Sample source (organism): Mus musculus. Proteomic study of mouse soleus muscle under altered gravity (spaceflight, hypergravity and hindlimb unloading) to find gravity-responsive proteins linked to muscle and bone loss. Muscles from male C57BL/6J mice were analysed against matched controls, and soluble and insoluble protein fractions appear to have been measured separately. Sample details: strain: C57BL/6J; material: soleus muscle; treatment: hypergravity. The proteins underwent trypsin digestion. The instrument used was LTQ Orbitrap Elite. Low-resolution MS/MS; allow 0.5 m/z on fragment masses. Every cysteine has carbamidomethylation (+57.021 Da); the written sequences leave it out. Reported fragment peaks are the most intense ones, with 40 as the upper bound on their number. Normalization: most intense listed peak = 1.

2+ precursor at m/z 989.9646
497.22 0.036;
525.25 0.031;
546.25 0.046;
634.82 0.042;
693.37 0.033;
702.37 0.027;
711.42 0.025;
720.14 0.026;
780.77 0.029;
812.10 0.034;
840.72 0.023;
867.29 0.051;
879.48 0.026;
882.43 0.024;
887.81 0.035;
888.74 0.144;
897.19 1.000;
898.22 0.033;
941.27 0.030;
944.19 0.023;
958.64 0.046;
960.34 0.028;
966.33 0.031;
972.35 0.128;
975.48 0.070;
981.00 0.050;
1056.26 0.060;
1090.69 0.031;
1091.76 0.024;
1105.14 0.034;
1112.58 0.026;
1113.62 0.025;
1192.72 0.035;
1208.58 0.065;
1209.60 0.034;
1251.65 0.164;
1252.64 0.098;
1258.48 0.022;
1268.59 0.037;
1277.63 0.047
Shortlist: {"GEP(ox)GPSGLP(ox)GPP(ox)GERGGP(ox)GSR": "35%"}
Precursor neutral mass: 1977.915 Da
Peak identities:
497.22 0.036 (?);
525.25 0.031 (?);
546.25 0.046 (y6+);
634.82 0.042 (y13++);
693.37 0.033 (b8-H2O+);
702.37 0.027 (y7+);
711.42 0.025 (b8+);
720.14 0.026 (?);
780.77 0.029 (?);
812.10 0.034 (y17++);
840.72 0.023 (?);
867.29 0.051 (?);
879.48 0.026 (?);
882.43 0.024 (?);
887.81 0.035 (?);
888.74 0.144 (?);
897.19 1.000 (y19++);
898.22 0.033 (?);
941.27 0.030 (?);
944.19 0.023 (?);
958.64 0.046 (?);
960.34 0.028 (b11-H2O+);
966.33 0.031 (?);
972.35 0.128 (?);
975.48 0.070 (?);
981.00 0.050 (precursor-H2O++);
1056.26 0.060 (?);
1090.69 0.031 (?);
1091.76 0.024 (?);
1105.14 0.034 (?);
1112.58 0.026 (?);
1113.62 0.025 (?);
1192.72 0.035 (?);
1208.58 0.065 (?);
1209.60 0.034 (?);
1251.65 0.164 (y13-NH3+);
1252.64 0.098 (y13-NH3+ isotope);
1258.48 0.022 (?);
1268.59 0.037 (y13+);
1277.63 0.047 (b14+)